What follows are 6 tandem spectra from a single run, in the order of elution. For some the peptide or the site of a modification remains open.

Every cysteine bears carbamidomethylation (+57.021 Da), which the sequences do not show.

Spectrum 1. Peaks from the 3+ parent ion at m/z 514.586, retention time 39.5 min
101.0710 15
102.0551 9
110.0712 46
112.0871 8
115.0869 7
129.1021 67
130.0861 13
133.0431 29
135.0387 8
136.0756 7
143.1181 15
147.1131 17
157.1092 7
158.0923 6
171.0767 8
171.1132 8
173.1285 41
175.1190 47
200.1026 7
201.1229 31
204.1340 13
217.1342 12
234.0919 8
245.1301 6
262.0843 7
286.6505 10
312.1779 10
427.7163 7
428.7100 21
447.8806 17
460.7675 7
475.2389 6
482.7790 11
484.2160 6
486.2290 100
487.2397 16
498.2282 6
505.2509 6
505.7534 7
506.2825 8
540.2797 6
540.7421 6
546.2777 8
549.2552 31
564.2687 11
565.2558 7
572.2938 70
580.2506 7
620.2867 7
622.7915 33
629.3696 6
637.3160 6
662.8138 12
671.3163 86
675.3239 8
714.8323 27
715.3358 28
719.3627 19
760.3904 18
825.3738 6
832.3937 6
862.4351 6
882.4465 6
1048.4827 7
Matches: {"ISPFNEHEGEARR": "98%"}
Elemental formula: C65H100N22O22
Backbone bonds with an ion: 6 of 12
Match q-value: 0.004
Explained peaks: 102.06 is immonium E | 110.07 is immonium H | 112.09 is immonium R-NH3 | 157.11 is y(1)-H2O | 158.09 is y(1)-NH3 | 173.13 is a(2) | 175.12 is y(1) | 201.12 is b(2) | 427.72 is y(7)++ | 447.88 is y(11)+++ | 540.74 is y(9)-NH3++ | 549.26 is y(9)++ | 622.79 is y(10)++ | 671.32 is y(11)++ | 714.83 is y(12)++ | 715.34 is y(12)++ M+1

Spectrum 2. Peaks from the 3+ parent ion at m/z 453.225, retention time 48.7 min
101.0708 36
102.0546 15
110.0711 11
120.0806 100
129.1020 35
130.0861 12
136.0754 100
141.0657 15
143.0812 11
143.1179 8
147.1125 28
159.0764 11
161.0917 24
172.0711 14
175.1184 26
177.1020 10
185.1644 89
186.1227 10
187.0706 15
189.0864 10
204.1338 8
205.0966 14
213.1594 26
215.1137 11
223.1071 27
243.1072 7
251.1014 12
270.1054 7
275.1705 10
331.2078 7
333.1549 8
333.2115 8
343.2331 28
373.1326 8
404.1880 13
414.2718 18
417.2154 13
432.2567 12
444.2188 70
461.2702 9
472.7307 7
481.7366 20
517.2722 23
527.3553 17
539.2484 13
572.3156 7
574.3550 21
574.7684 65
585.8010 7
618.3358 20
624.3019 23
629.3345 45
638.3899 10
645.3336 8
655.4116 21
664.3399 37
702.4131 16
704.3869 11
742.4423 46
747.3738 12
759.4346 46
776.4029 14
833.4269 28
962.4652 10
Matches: {"AAAADADAATADPVK": "25%"}
Explained peaks: 129.10 is y(1)-H2O | 130.09 is y(1)-NH3 | 143.08 is b(2) | 147.11 is y(1) | 186.12 is a(3) | 343.23 is y(3) | 444.22 is y(9)++
Probable co-eluting peptide: FGQIQSVK (2+, m/z 453.76): 205.10 is b(2) | 333.15 is b(3) | 333.21 is y(3) | 461.27 is y(4) | 574.36 is y(5) | 702.41 is y(6) | 759.43 is y(7)

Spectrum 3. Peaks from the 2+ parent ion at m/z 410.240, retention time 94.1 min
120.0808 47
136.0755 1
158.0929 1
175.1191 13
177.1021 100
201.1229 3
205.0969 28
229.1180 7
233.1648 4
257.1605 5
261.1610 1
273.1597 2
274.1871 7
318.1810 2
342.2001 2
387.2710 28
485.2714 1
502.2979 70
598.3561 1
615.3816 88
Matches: {"GFLDIVR": "85%"}
Elemental formula: C38H62N10O10
Backbone bonds with an ion: 5 of 6
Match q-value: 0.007
Explained peaks: 120.08 is immonium F | 158.09 is y(1)-NH3 | 175.12 is y(1) | 177.10 is a(2) | 201.12 is internal LD-CO | 205.10 is b(2) | 229.12 is internal LD | 233.16 is internal FL-CO | 257.16 is y(2)-NH3 | 261.16 is internal FL | 274.19 is y(2) | 318.18 is b(3) | 342.20 is internal LDI | 387.27 is y(3) | 485.27 is y(4)-NH3 | 502.30 is y(4) | 598.36 is y(5)-NH3 | 615.38 is y(5)

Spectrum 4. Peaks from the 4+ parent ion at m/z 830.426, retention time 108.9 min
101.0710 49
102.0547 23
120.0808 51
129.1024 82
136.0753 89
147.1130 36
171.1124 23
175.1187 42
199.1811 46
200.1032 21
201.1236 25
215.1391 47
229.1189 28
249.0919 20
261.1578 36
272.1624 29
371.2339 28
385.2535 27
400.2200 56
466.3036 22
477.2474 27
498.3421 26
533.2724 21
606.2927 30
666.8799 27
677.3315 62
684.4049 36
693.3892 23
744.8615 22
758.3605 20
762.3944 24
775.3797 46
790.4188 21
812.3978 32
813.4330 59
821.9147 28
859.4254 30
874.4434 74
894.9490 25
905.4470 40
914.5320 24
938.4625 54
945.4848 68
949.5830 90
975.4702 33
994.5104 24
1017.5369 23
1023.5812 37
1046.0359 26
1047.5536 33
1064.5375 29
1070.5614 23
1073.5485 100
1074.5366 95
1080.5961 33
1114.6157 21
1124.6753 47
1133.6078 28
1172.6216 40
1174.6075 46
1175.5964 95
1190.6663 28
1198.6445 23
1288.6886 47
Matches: unknown

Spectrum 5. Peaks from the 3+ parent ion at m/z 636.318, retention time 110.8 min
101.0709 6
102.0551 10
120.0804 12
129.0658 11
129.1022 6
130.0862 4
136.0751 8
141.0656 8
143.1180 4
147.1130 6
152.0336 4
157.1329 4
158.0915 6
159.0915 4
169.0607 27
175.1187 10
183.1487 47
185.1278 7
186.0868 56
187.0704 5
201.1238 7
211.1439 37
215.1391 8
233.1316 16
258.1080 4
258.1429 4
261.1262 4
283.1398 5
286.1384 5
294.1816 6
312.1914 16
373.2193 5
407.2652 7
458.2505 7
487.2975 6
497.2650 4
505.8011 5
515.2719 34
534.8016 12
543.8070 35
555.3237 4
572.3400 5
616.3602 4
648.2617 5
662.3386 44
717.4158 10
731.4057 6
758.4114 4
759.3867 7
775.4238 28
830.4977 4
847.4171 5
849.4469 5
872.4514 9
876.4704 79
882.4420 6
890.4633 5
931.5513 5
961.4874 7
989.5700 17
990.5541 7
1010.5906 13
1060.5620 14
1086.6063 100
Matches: {"TCDSAIEQATLTVVEAAK": "75%"}
Explained peaks: 101.07 is immonium Q | 102.06 is immonium E | 129.10 is y(1)-H2O | 130.09 is y(1)-NH3 | 147.11 is y(1) | 201.12 is y(2)-NH3 | 616.36 is y(6) | 648.26 is b(6) | 717.42 is y(7) | 830.50 is y(8) | 931.55 is y(9)
Probable co-eluting peptide: GQPLTIFGPWR (2+, m/z 636.35): 175.12 is y(1) | 186.09 is b(2) | 283.14 is b(3) | 458.25 is y(3) | 515.27 is y(4) | 662.34 is y(5) | 775.42 is y(6) | 876.47 is y(7) | 1086.61 is y(9)

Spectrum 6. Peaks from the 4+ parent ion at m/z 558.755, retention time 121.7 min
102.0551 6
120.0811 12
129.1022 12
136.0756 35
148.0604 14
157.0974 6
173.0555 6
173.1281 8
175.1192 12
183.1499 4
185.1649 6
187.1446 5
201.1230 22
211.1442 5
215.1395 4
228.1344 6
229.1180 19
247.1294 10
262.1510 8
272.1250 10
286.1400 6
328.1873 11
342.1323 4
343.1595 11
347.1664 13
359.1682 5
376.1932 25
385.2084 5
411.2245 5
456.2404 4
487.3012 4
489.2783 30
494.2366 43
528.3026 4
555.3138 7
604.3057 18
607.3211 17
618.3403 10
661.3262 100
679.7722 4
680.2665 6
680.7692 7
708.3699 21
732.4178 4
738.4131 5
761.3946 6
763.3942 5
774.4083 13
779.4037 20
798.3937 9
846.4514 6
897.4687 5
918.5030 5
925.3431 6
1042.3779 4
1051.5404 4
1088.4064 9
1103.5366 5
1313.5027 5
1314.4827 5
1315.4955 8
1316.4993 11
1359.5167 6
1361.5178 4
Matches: no confident match
Part of the spectrum fits: LNDLVADGVATIFGDR (3+, m/z 559.29): 175.12 is y(1) | 228.13 is b(2) | 343.16 is b(3) | 347.17 is y(3) | 494.24 is y(4) | 555.31 is b(5) | 607.32 is y(5) | 708.37 is y(6) | 779.40 is y(7) | 798.39 is b(8) | 897.47 is b(9)

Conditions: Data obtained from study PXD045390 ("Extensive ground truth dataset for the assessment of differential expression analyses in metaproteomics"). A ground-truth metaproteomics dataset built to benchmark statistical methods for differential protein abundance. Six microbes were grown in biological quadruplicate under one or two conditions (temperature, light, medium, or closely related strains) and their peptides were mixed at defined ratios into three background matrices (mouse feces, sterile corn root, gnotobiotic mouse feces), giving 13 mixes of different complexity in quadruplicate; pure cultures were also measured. Enzymatic digestion was performed using trypsin. Run on Orbitrap Exploris 480, fragmented with HCD.